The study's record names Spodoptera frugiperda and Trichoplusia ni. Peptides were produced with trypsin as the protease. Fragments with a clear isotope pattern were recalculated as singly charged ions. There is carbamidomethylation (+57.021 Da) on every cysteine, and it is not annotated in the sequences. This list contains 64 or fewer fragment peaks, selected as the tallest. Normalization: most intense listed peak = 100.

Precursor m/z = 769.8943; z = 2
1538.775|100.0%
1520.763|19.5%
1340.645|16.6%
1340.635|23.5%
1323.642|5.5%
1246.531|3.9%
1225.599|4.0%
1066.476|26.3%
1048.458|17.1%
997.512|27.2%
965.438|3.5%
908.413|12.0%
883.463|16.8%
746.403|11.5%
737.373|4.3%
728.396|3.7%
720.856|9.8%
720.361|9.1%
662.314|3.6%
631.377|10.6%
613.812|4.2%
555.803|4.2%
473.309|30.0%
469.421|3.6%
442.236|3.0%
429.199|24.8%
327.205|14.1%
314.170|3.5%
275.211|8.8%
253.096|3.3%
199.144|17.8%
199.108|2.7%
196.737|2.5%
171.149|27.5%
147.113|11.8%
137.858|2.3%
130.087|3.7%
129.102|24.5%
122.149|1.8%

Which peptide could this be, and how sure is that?
VVDDINHDGTPTKK (near certain)

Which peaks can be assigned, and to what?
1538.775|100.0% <parent>
1520.763|19.5% <n/a>
1340.645|16.6% <y12>
1340.635|23.5% <n/a>
1323.642|5.5% <n/a>
1246.531|3.9% <n/a>
1225.599|4.0% <n/a>
1066.476|26.3% <b10>
1048.458|17.1% <b10-H2O>
997.512|27.2% <y9>
965.438|3.5% <b9>
908.413|12.0% <b8>
883.463|16.8% <y8>
746.403|11.5% <y7>
737.373|4.3% <n/a>
728.396|3.7% <y7-H2O>
720.856|9.8% <y13^2 13C>
720.361|9.1% <y13^2>
662.314|3.6% <y12-NH3^2>
631.377|10.6% <y6>
613.812|4.2% <n/a>
555.803|4.2% <y10^2>
473.309|30.0% <y4>
469.421|3.6% <n/a>
442.236|3.0% <y8^2>
429.199|24.8% <b4>
327.205|14.1% <int(PTK)>
314.170|3.5% <b3>
275.211|8.8% <y2>
253.096|3.3% <int(HD)>
199.144|17.8% <b2>
199.108|2.7% <int(TP)>
196.737|2.5% <n/a>
171.149|27.5% <a2>
147.113|11.8% <y1>
137.858|2.3% <n/a>
130.087|3.7% <y1-NH3>
129.102|24.5% <y1-H2O>
122.149|1.8% <n/a>

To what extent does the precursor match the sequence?
The theoretical value, m/z 769.8941, yields a relative error of +0.3 ppm.

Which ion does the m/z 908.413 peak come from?
Peak m/z 908.413 -> b8: the first 8 residues (VVDDINHD), charge 1+.

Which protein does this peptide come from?
Phospholipase B-like (LOC113499113, A0A7E5W3S0, Trichoplusia ni), residues 246 to 259.